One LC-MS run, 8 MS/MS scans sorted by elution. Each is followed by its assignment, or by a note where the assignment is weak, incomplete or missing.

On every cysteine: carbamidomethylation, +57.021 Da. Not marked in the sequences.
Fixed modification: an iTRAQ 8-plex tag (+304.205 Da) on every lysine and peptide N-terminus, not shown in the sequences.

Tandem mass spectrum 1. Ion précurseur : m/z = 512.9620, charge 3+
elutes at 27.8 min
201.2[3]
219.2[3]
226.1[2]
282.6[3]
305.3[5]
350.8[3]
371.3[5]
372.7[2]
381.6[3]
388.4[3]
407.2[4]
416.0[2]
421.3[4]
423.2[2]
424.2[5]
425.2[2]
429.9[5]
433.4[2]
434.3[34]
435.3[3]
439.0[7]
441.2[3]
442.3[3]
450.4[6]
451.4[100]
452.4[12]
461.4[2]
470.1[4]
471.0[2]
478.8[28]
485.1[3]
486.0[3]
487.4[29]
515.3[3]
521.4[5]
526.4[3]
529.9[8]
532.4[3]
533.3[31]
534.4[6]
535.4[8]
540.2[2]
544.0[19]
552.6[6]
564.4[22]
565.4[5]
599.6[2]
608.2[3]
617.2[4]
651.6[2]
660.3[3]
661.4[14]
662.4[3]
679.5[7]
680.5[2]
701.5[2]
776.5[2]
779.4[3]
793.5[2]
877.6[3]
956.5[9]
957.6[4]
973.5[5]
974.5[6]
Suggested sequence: unidentified
Measured neutral mass: 1535.864 Da

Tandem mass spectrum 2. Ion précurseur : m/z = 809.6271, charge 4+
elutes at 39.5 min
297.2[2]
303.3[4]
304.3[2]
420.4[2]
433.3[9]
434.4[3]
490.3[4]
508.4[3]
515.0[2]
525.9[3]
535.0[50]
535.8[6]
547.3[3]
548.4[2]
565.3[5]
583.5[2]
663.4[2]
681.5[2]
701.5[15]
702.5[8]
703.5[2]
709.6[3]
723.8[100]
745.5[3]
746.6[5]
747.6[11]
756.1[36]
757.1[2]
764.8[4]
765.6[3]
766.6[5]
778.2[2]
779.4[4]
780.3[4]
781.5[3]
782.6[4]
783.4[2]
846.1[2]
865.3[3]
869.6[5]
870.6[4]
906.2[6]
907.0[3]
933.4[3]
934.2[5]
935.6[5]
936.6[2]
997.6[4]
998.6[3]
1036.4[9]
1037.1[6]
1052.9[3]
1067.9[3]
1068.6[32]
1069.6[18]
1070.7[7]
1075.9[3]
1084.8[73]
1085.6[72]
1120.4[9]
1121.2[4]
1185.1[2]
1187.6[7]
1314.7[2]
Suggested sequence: QGPGGPAQAPPYP[Oxidation]GMNRTDDMM[Dioxidation]VPDQR, very weak, 15% or QGPGGPAQAPPYPGM[Oxidation]NRTDDM[Dioxidation]MVPDQR, very weak, 10% or QGPGGPAQAPPYPGMNRTDDM[Oxidation]M[Dioxidation]VPDQR, very weak, 5% or QGPGGPAQAPPYPGM[Oxidation]NRTDDMM[Dioxidation]VPDQR, very weak, 5% or another sequence or form, moderate, 65%
Positional isomers that this scan does not fully resolve.
Measured neutral mass: 3234.479 Da
Peak annotations, taking the likeliest candidate: {"303.3": "y2+", "1036.4": "y17++", "1084.8": "y18++", "723.8": "y18+++", "1120.4": "y19++", "433.3": "b1+", "701.5": "b5+", "869.6": "b7+", "997.6": "b8+", "1068.6": "b9+", "535.0": "b9++", "434.4": "b1+ M+1", "702.5": "b5+ M+1", "998.6": "b8+ M+1", "1069.6": "b9+ M+1"}

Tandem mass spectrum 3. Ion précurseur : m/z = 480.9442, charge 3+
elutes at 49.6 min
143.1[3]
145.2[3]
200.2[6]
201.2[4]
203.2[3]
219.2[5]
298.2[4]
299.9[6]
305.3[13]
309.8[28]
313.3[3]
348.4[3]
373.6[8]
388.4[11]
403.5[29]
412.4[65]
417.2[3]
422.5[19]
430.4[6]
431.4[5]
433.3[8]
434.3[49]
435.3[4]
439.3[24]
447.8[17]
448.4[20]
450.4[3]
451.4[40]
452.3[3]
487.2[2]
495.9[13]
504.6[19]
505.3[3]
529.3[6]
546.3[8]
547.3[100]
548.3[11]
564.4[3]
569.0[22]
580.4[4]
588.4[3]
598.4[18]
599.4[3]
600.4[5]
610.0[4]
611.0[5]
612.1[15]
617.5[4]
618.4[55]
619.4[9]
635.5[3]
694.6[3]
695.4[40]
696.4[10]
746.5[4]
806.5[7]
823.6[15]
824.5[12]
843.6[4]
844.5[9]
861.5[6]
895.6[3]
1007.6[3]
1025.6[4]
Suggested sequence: EIAQD[Dehydrated]FK, strong, 90%
Modifications: dehydration on D5; Mass error: -8.7 ppm; Backbone bonds with an ion: 6 of 6; Measured neutral mass: 1439.811 Da
Peak annotations: {"451.4": "y1+", "598.4": "y2+", "695.4": "y3+", "823.6": "y4+", "412.4": "y4++", "447.8": "y5++", "1007.6": "y6+", "504.6": "y6++", "434.3": "b1+", "547.3": "b2+", "618.4": "b3+", "309.8": "b3++", "746.5": "b4+", "843.6": "b5+", "422.5": "b5++", "495.9": "b6++", "433.3": "y1-H2O+", "580.4": "y2-H2O+", "403.5": "y4-H2O++", "529.3": "b2-H2O+", "600.4": "b3-H2O+", "435.3": "b1+ M+1", "452.3": "y1+ M+1", "548.3": "b2+ M+1", "599.4": "y2+ M+1", "619.4": "b3+ M+1", "696.4": "y3+ M+1"}

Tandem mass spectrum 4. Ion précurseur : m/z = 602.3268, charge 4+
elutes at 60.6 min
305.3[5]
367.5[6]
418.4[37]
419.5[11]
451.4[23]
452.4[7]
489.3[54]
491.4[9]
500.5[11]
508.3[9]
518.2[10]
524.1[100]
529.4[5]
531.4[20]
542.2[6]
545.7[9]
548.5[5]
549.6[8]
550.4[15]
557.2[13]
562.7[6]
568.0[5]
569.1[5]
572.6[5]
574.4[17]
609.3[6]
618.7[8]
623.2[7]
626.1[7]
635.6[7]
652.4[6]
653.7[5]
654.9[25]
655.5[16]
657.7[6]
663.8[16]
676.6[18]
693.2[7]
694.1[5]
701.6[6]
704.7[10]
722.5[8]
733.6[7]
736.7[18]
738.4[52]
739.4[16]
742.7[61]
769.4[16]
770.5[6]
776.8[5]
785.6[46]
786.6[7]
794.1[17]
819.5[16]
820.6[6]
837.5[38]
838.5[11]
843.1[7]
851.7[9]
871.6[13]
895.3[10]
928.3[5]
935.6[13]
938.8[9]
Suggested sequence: unidentified
Measured neutral mass: 2405.278 Da

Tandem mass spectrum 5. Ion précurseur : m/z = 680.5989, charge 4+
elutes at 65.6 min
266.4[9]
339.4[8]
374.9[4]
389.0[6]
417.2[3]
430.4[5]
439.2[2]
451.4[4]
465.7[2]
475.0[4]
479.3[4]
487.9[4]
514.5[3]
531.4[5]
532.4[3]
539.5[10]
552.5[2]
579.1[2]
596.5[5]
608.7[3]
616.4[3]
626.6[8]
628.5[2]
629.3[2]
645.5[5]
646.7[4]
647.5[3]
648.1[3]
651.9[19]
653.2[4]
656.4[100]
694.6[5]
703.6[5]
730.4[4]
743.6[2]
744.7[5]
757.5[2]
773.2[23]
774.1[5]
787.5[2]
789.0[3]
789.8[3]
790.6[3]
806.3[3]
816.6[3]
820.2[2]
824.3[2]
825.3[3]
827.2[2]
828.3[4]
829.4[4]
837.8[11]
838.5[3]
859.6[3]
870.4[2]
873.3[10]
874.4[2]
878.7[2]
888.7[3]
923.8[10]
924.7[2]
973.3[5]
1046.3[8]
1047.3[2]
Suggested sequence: RFS[Phospho]VTAEGGLTLEQVTDARER, strong, 90%
Modifications: phosphorylation on S3; Mass error: +0.7 ppm; Backbone bonds with an ion: 4 of 20; Measured neutral mass: 2718.366 Da
Peak annotations: {"531.4": "y4+", "266.4": "y4++", "773.2": "y14++", "837.8": "y15++", "923.8": "y17++", "339.4": "b3-H3PO4++", "475.0": "b6-H3PO4++", "539.5": "b7-H3PO4++", "596.5": "b9-H3PO4++", "703.6": "b11-H3PO4++", "888.7": "b14-H3PO4++", "873.3": "y16++ or b13++", "1046.3": "b17-H3PO4++ or b6+", "656.4": "precursor-H3PO4++++"}

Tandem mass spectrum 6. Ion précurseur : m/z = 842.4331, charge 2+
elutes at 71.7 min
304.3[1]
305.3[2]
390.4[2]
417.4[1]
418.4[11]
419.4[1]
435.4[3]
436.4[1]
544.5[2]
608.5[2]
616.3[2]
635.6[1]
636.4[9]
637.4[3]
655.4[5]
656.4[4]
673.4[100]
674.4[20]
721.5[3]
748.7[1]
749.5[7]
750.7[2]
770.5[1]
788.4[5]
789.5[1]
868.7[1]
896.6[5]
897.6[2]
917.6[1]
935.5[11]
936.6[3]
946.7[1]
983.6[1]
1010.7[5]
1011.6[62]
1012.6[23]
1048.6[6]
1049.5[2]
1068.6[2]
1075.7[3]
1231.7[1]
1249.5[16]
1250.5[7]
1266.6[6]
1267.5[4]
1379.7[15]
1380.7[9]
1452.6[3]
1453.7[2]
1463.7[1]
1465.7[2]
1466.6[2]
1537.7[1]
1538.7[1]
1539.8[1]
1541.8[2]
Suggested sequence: IW[Dioxidation]IFDGPTGEGR, strong, 90%
Modifications: dioxidation on W2; Mass error: -3.2 ppm; Backbone bonds with an ion: 6 of 11; Measured neutral mass: 1682.852 Da
Peak annotations: {"673.4": "y7+", "788.4": "y8+", "935.5": "y9+", "1048.6": "y10+", "1266.6": "y11+", "636.4": "b2+", "749.5": "b3+", "896.6": "b4+", "1011.6": "b5+", "1068.6": "b6+", "655.4": "y7-H2O+", "1249.5": "y11-NH3+", "608.5": "a2+", "721.5": "a3+", "418.4": "b1+ or y4+", "637.4": "b2+ M+1", "674.4": "y7+ M+1", "750.7": "b3+ M+1", "789.5": "y8+ M+1", "897.6": "b4+ M+1", "936.6": "y9+ M+1", "1012.6": "b5+ M+1", "1049.5": "y10+ M+1", "1250.5": "y11-NH3+ M+1", "1267.5": "y11+ M+1"}

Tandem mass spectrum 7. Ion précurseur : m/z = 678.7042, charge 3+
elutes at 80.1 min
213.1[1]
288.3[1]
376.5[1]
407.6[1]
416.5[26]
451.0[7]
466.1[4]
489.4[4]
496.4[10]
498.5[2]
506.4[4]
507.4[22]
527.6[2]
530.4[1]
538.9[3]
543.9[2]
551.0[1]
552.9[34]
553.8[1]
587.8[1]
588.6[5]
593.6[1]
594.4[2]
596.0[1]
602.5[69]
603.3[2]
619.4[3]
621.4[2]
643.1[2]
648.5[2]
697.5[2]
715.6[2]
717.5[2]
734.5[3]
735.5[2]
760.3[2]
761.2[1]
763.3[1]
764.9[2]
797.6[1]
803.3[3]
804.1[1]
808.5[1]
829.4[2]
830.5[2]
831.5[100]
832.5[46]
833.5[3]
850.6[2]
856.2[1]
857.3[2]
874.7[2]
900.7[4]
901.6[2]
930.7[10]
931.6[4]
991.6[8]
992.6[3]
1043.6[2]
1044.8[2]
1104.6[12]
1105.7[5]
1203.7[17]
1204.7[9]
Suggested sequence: ALVENCLVPDLW[Dioxidation]IR, strong, 90%
Modifications: dioxidation on W12; Mass error: -0.7 ppm; Backbone bonds with an ion: 7 of 13; Measured neutral mass: 2033.091 Da
Peak annotations: {"506.4": "y3+", "619.4": "y4+", "734.5": "y5+", "466.1": "y7++", "1043.6": "y8+", "489.4": "b2+", "588.6": "b3+", "991.6": "b6+", "496.4": "b6++", "1104.6": "b7+", "552.9": "b7++", "416.5": "y6++ or b5++", "602.5": "y9++ or b8++", "831.5": "y6+ or b5+", "930.7": "b13++ or y7+", "1203.7": "y9+ or b8+", "735.5": "y5+ M+1", "992.6": "b6+ M+1", "1044.8": "y8+ M+1", "1105.7": "b7+ M+1"}

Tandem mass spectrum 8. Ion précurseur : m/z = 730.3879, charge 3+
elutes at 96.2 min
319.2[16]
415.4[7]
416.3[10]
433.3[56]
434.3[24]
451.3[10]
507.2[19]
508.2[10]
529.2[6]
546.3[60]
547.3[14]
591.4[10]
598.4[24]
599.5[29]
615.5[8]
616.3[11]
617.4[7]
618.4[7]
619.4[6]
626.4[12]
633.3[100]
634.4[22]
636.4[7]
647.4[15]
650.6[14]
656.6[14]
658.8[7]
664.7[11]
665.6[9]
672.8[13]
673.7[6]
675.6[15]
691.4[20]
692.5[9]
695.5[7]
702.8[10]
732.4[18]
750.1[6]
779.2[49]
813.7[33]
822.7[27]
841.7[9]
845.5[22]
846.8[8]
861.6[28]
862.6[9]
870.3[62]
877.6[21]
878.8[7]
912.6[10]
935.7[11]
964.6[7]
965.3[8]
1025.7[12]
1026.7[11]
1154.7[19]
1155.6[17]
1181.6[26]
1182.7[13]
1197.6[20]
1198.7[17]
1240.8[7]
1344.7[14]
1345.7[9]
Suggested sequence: AGLEP[Oxidation]FFDFIVSINGSR, very weak, 35% or another sequence or form, moderate, 65%
Measured neutral mass: 2188.142 Da
Peak annotations: {"319.2": "y3+", "546.3": "y5+", "633.3": "y6+", "732.4": "y7+", "845.5": "y8+", "675.6": "b4+", "1197.6": "b8+", "599.5": "b8++", "1344.7": "b9+", "672.8": "b9++", "779.2": "b11++", "964.6": "b15++", "529.2": "y5-NH3+", "615.5": "y6-H2O+", "616.3": "y6-NH3+", "647.4": "a4+", "416.3": "y4-NH3+ or b2-NH3+", "433.3": "y4+ or b2+", "813.7": "b12-H2O++ or y14-H2O++", "822.7": "b12++ or y14++", "870.3": "b13-H2O++ or y15-H2O++", "547.3": "y5+ M+1", "634.4": "y6+ M+1", "1198.7": "b8+ M+1", "1345.7": "b9+ M+1"}

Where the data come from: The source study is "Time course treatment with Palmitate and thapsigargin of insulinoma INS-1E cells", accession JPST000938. Derived from Rattus rattus. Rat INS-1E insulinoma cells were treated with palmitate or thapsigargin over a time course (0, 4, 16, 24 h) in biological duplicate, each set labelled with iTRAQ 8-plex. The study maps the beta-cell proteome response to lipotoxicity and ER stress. The sample: material: INS-1E insulinoma cells; strain: INS-1E. The protease used was trypsin. The spectra come from LTQ Orbitrap Velos, and fragmentation was by CID. Fragment m/z values are accurate only to about 0.5.